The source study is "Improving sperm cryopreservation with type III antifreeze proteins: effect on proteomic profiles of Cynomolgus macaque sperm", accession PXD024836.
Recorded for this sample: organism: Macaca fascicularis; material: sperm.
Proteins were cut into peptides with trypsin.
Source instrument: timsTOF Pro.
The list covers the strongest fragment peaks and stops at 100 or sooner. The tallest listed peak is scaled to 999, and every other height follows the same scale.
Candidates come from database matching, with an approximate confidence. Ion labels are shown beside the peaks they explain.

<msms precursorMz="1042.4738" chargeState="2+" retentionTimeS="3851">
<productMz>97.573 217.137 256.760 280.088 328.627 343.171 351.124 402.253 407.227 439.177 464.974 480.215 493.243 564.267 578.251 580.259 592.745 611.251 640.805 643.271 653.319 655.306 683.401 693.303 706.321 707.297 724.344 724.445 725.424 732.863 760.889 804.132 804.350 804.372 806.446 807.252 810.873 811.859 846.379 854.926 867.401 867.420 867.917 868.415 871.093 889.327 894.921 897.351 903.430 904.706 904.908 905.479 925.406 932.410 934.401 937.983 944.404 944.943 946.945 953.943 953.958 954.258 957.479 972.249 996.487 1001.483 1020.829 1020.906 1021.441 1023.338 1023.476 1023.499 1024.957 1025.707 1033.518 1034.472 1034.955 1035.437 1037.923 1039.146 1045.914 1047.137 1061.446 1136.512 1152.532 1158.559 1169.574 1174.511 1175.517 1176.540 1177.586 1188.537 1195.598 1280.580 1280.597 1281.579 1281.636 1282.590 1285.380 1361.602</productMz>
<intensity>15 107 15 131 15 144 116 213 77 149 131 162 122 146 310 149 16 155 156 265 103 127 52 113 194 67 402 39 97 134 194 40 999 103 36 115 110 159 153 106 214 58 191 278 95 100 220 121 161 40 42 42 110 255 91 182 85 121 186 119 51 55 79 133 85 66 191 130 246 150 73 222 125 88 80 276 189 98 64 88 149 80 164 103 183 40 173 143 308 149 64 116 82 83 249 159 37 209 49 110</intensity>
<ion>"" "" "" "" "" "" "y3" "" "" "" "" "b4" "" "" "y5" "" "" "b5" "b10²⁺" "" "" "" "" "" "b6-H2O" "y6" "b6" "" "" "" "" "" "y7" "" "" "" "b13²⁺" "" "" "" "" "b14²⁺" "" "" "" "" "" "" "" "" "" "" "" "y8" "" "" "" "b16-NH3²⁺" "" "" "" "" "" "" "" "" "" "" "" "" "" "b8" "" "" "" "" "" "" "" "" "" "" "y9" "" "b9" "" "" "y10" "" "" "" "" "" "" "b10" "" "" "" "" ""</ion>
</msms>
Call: NIDHMLWLEQPENIATC[Carbamidomethyl] 0.99
Modified residues: carbamidomethylation on C17 | Monoisotopic mass: 2082.9503 Da | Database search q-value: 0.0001 | Precursor neutral mass: 2082.933 Da | Stretches of unproven order: N1-H4, A15-C17